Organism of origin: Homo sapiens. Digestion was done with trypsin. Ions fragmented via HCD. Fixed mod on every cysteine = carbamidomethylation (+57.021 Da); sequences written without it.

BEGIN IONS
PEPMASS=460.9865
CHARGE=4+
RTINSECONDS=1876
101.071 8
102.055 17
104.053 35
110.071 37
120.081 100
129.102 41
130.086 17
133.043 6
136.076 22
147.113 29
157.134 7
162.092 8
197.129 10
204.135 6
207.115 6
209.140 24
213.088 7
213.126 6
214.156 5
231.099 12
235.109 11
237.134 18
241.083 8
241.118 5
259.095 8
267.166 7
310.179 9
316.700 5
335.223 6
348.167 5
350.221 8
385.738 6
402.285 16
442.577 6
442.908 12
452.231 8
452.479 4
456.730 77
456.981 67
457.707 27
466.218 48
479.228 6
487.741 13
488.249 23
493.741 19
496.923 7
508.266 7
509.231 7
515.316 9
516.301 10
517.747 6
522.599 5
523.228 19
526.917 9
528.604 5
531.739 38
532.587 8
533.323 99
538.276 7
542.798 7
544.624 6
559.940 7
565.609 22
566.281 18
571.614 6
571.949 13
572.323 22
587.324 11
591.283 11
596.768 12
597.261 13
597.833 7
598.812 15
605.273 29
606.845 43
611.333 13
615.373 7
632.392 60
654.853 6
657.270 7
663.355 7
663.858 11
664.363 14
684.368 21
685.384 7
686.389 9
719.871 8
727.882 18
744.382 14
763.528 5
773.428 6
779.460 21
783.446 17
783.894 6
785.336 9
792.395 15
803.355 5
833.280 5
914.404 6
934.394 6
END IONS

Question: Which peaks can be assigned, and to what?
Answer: [(101.071, "Q immonium"), (102.055, "E immonium"), (104.053, "M immonium"), (120.081, "F immonium"), (129.102, "y1-18"), (130.086, "y1-17"), (147.113, "y1"), (231.099, "internal EE-28"), (241.083, "internal EE-18"), (241.118, "b2-17"), (259.095, "internal EE"), (267.166, "y4(2+)"), (316.700, "y5(2+)"), (402.285, "y3"), (442.577, "y10(3+)"), (456.730, "parent-17(4+)"), (456.981, "parent-17(4+) iso1"), (457.707, "b7-17(2+)"), (466.218, "b7(2+)"), (515.316, "y4-18"), (516.301, "y4-17"), (523.228, "b8-17(2+)"), (528.604, "y12(3+)"), (531.739, "b8(2+)"), (532.587, "b12(3+)"), (533.323, "y4"), (565.609, "b13(3+)"), (571.614, "y13(3+)"), (596.768, "b9-17(2+)"), (597.833, "y9(2+)"), (605.273, "b9(2+)"), (615.373, "y5-17"), (632.392, "y5"), (663.355, "y10(2+)"), (663.858, "y10(2+) iso1"), (664.363, "y10(2+) iso2"), (727.882, "y11(2+)"), (779.460, "y6"), (783.894, "y12-17(2+)"), (792.395, "y12(2+)"), (914.404, "b7-17")]

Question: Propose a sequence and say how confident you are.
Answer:
  KEEEMRQMFVMRVK | confident, 99%

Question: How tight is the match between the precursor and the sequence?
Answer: From the calculated m/z, 460.9862, an error of +0.6 ppm follows.

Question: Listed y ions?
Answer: y1, y3, y4, y5, y6, y9, y10, y11, y12 and y13.

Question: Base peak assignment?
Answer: The ion at m/z 120.081 is F immonium, corresponding to the immonium ion of phenylalanine.